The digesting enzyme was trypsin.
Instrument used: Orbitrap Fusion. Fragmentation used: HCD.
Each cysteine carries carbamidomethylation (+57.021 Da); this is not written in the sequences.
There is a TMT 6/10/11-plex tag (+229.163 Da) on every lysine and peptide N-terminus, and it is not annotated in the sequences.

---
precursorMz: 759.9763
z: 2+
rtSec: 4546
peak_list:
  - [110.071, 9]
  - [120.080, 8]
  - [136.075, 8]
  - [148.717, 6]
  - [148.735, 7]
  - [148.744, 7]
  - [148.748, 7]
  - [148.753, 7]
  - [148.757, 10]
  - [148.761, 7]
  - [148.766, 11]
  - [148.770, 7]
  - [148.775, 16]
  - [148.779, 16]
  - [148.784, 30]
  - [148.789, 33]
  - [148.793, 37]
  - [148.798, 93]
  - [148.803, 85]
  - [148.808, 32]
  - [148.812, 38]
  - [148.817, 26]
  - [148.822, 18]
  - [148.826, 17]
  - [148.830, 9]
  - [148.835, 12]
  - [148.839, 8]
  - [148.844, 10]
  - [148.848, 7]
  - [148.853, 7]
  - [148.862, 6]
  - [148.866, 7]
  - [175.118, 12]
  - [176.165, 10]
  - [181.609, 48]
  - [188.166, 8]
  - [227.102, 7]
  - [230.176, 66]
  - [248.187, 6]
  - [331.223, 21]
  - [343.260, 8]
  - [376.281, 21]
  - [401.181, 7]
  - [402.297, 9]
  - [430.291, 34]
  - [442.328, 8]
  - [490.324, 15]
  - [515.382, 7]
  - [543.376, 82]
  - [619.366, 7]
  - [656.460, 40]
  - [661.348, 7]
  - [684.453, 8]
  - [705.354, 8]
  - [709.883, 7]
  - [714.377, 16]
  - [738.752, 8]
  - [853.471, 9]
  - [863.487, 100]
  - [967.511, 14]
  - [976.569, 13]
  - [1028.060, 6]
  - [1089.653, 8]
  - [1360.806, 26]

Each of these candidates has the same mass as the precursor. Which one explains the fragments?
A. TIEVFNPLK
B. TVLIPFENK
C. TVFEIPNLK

Candidate B: TVLIPFENK.

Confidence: near certain, 99%
Interpreted peaks: 376.281 y1 +K, 490.324 y2 +N, 619.366 y3 +E, 863.487 y5 +PF, 976.569 y6 +I, 1089.653 y7 +L, 331.223 b1 +T, 430.291 b2 +V, 543.376 b3 +L, 656.460 b4 +I, 402.297 a2, 515.382 a3, 120.080 immonium F